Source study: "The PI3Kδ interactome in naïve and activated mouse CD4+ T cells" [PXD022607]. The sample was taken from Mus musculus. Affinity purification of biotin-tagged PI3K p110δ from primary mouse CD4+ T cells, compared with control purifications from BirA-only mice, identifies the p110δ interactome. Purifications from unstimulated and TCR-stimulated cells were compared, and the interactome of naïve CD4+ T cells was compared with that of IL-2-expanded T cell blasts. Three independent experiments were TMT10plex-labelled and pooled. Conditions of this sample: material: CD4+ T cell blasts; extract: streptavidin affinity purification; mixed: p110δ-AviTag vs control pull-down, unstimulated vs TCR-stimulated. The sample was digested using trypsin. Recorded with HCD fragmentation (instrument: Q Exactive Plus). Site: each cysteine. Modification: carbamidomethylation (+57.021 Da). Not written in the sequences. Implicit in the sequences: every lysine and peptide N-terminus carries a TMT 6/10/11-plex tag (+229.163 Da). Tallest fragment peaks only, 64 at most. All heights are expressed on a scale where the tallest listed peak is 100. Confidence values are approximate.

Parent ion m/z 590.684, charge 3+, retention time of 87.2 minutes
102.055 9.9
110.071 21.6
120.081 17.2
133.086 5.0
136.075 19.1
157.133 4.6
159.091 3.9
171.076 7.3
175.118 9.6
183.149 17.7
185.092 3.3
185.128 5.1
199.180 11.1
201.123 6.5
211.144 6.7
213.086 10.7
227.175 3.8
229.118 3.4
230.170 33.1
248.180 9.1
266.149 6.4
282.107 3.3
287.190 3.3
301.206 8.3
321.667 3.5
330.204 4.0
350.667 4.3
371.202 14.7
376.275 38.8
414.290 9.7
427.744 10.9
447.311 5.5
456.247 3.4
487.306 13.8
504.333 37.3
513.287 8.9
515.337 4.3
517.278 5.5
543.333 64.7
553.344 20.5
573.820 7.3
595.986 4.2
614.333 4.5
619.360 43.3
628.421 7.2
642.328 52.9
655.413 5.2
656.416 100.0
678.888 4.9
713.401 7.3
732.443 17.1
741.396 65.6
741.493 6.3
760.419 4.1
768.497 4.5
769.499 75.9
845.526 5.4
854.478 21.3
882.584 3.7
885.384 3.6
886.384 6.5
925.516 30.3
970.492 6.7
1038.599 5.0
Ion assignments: y1+ 376.275, y2+ 504.333, y3+ 619.360, y4+ 732.443, y5+ 845.526, b1+ 287.190, b3+ 513.287, b4+ 642.328, b5+ 741.396, b6+ 854.478, b7+ 925.516, b8+ 1038.599, y2-NH3+ 487.306, a4+ 614.333, a5+ 713.401, immonium E 102.055, intact tag 230.170
Ranking:
* GPEEVLALIDQK (confident)
Monoisotopic mass: 1769.0340 Da; Share of listed intensity explained: 41%; Observed mass: 1769.030 Da